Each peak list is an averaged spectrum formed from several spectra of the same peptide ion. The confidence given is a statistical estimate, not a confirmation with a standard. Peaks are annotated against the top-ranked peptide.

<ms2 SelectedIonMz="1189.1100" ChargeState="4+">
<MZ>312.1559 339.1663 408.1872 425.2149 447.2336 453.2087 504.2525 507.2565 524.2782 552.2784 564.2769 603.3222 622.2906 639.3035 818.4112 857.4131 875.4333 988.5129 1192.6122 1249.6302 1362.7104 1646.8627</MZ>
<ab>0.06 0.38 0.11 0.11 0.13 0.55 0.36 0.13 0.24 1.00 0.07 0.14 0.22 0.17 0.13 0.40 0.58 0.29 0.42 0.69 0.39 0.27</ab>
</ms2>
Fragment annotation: 447.2336 y5, 504.2525 y6, 603.3222 y7, 818.4112 y9, 875.4333 y10, 988.5129 y11, 1192.6122 y13, 1249.6302 y14, 1362.7104 y15, 1646.8627 y19, 339.1663 b3, 453.2087 b4, 552.2784 b5, 639.3035 b6, 425.2149 a4, 524.2782 a5
Putative peptide: Q(pyro)VQNVSYGTIVN(deam)VRPVQIQGGDDSN(deam)VIGAIGGAVLGGFLGNTVGGGTGR
Confidence in the match: moderate, 80%
Lower-ranked matches: another sequence or form (very weak, 20%)

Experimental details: This one is from Escherichia coli. The spectra were recorded with HCD fragmentation.